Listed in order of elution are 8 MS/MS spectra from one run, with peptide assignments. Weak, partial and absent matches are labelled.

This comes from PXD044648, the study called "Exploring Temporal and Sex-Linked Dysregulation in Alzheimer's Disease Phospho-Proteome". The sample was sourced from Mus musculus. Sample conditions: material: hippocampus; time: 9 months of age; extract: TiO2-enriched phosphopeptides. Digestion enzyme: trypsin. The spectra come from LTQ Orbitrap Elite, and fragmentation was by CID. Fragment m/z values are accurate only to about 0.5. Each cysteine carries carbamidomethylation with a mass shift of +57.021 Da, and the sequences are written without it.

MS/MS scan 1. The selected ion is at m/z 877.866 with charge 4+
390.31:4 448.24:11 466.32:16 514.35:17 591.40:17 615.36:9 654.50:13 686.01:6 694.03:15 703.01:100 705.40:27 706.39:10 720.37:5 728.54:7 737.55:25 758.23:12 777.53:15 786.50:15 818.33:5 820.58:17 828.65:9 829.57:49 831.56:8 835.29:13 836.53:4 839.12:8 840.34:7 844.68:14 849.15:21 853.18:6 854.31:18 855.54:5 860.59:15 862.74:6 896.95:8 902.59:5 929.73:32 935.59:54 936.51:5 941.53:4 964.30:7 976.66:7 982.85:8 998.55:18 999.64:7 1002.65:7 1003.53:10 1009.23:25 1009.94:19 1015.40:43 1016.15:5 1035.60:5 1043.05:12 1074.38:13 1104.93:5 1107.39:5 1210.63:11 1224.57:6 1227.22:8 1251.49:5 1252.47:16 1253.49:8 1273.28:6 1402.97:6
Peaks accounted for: none
First choice: no confident match

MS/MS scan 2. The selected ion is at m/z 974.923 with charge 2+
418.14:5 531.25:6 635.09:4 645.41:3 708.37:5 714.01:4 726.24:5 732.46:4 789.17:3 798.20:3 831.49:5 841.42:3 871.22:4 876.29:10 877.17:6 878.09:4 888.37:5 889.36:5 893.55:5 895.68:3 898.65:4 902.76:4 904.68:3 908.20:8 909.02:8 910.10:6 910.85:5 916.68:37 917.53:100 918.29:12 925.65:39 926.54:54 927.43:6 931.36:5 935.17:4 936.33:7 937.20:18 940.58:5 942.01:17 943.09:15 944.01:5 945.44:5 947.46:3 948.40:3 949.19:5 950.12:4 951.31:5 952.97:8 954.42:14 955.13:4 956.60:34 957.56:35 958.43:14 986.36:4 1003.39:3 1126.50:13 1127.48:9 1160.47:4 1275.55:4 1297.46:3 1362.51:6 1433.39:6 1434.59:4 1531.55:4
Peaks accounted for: 418.14 y4 | 531.25 y5 | 645.41 y6 | 732.46 y7 | 986.36 y9 | 1160.47 y11 | 1275.55 y12 | 1362.51 y13 | 831.49 y16^2 | 931.36 y18^2 | 789.17 b8 | 876.29 b9 | 888.37 y9-H3PO4 | 945.44 b10-H2O | 925.65 prec-H3PO4^2 | 877.17 b9 isotope
First choice: SAELDASDSSS[Phospho]SSNLSLAK
Confidence: 45%
Also possible: SAELDASDSSSS[Phospho]SNLSLAK (prob. 35%); SAELDASDSSSSS[Phospho]NLSLAK (prob. 5%); SAELDASDSS[Phospho]SSSNLSLAK (prob. 5%)
These differ only in where the modification sits.

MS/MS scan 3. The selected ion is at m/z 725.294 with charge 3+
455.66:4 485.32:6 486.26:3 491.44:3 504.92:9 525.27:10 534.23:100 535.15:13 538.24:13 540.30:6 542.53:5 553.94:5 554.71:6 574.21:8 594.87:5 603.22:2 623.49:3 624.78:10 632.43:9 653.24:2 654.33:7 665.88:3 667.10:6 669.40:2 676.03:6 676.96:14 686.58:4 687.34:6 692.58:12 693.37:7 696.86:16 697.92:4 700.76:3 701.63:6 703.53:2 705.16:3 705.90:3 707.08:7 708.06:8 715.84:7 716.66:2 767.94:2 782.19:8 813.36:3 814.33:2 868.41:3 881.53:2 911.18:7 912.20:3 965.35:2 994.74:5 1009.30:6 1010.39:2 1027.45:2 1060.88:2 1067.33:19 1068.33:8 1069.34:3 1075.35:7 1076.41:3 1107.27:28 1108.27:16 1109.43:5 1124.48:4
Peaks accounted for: 1067.33 y9 | 534.23 y9^2 | 632.43 y11^2 | 696.86 y12^2 | 667.10 b6 | 782.19 b7 | 911.18 b8 | 1107.27 b10 | 525.27 y9-H2O^2 | 705.16 y13-H3PO4^2 | 504.92 b9^2 or b10-H3PO4^2 | 692.58 prec-H3PO4^3 | 912.20 b8 isotope | 1068.33 y9 isotope | 1108.27 b10 isotope
First choice: ASLS[Phospho]PMDEPVPDSES[Phospho]PVEK
Confidence: 60%
Also possible: AS[Phospho]LSPMDEPVPDSES[Phospho]PVEK (prob. 20%); another sequence or form (prob. 20%)
These differ only in where the modification sits.

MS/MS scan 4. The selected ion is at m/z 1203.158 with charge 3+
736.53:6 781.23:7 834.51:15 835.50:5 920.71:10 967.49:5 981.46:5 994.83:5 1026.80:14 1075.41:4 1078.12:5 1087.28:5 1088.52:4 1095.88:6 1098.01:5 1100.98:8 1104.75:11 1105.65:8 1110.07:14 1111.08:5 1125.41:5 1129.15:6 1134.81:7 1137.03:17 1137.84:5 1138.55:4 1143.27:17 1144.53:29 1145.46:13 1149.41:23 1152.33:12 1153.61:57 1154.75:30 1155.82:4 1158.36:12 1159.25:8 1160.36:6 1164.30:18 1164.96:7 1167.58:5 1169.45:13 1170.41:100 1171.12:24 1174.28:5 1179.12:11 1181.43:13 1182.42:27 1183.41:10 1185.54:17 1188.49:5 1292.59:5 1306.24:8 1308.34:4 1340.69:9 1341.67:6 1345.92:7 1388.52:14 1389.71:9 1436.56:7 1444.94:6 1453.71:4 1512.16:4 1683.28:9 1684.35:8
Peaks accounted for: none
First choice: no peptide assigned

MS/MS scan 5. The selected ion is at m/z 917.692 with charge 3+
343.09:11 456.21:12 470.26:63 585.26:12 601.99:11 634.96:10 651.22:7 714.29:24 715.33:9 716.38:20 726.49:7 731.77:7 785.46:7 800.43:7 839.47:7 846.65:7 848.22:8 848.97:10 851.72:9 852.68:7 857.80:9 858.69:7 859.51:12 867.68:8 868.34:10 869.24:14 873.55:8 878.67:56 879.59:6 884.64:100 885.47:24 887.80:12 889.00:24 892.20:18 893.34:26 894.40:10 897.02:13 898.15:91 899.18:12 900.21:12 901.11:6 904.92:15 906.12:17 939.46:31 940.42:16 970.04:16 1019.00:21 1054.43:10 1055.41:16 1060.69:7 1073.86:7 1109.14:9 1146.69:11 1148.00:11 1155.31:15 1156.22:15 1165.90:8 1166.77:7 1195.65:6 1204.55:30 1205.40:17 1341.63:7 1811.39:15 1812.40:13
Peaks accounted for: none
First choice: no confident match

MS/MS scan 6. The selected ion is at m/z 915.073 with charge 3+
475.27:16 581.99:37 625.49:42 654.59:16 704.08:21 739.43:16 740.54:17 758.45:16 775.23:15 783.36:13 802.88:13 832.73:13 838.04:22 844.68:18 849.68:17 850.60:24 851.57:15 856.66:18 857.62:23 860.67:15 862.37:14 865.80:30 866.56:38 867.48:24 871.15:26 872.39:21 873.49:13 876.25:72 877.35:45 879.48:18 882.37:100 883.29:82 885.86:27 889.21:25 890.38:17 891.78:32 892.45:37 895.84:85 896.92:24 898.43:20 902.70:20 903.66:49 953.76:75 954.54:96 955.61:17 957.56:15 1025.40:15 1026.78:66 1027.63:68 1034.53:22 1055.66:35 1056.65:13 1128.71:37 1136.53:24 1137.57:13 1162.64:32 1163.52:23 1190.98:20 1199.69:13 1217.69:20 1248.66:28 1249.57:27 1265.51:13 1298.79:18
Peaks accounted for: 475.27 y4 | 850.60 y7 | 1162.64 y10 | 581.99 y10^2 | 625.49 y11^2 | 740.54 y13^2 | 1199.69 y21^2 | 1265.51 y22^2 | 892.45 b8 | 1248.66 b22^2 | 851.57 y7 isotope | 1163.52 y10 isotope
First choice: DVMSDETNNEETESPSQEFVNITK
Confidence: 85%
Also possible: another sequence or form (prob. 15%)

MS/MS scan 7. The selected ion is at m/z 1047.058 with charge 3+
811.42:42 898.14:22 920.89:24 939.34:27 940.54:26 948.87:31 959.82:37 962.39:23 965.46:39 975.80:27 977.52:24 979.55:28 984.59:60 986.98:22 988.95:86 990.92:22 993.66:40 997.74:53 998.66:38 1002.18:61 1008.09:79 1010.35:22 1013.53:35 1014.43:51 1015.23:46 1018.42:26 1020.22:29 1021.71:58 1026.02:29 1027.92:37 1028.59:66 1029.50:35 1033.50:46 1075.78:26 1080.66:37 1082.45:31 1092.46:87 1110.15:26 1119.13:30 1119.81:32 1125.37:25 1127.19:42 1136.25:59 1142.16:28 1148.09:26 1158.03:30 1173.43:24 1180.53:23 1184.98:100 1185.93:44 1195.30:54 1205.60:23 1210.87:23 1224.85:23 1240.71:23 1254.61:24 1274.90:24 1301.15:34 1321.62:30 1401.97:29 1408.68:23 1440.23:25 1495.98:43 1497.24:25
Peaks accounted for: none
First choice: unassigned

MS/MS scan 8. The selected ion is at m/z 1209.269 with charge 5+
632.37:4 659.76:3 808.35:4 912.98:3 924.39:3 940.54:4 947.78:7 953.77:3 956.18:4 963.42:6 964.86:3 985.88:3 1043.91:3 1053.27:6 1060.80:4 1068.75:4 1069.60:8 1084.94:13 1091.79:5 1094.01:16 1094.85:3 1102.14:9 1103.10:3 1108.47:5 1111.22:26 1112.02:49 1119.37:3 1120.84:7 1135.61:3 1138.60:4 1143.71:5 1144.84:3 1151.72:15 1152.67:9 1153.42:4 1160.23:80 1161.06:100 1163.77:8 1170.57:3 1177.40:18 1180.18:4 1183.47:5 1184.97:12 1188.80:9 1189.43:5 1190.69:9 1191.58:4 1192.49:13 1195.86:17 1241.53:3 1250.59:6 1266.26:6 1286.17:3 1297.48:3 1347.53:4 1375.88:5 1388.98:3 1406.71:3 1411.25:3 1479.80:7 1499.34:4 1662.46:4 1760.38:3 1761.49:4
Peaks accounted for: none
First choice: no confident match